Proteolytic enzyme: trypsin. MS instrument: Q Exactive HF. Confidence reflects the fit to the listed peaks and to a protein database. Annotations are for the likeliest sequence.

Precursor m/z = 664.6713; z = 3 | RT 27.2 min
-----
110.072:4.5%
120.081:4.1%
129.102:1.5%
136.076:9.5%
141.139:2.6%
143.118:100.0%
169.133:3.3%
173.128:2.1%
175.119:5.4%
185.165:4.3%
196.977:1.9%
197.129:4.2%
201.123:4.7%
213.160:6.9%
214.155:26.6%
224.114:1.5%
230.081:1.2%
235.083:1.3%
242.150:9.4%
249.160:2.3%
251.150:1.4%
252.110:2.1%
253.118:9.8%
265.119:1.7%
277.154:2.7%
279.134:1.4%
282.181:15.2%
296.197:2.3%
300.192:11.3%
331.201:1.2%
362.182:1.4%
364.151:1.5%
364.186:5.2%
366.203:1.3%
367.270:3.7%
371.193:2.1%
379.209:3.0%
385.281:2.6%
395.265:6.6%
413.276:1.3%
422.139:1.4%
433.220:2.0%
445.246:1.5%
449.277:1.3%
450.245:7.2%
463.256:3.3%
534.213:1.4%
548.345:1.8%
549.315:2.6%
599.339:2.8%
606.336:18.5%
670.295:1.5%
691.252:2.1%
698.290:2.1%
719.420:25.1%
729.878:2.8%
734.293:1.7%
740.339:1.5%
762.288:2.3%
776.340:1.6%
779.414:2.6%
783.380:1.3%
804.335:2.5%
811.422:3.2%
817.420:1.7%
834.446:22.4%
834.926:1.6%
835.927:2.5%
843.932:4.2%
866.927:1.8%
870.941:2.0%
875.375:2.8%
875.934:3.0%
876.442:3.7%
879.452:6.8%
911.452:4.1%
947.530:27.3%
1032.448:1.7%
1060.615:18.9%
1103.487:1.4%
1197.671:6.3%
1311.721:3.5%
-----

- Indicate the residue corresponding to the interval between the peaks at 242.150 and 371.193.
  A difference of 129.043 is observed; it matches glutamate (E), residue mass 129.043.

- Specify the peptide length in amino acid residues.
  Residues: 17.

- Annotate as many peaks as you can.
  y1 at 175.119; y3 at 379.209; y4 at 450.245; y5 at 549.315; y6 at 606.336; y7 at 719.420; y8 at 834.446; y9 at 947.530; y10 at 1060.615; y11 at 1197.671; y11^2 at 599.339; y12 at 1311.721; y13^2 at 729.878; y15^2 at 875.934; y16^2 at 911.452; b2 at 242.150; b3 at 371.193; y3-NH3 at 362.182; y4-NH3 at 433.220; y8-NH3 at 817.420; y15-CH4SO^2 at 843.932; y15-H2O^2 at 866.927; y16-CH4SO^2 at 879.452; a1 at 143.118; a2 at 214.155; int. NH-CO at 224.114; int. HL at 251.150; int. NH at 252.110; int. AEY at 364.151; imm(H) at 110.072; imm(F) at 120.081; imm(Y) at 136.076; y15^2 M+1 at 876.442

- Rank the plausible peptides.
  1. (cam)-IAEYM(ox)NHLIDIGVAGFR (confidence 0.85)
2. none of these (confidence 0.15)

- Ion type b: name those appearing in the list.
  b2 and b3.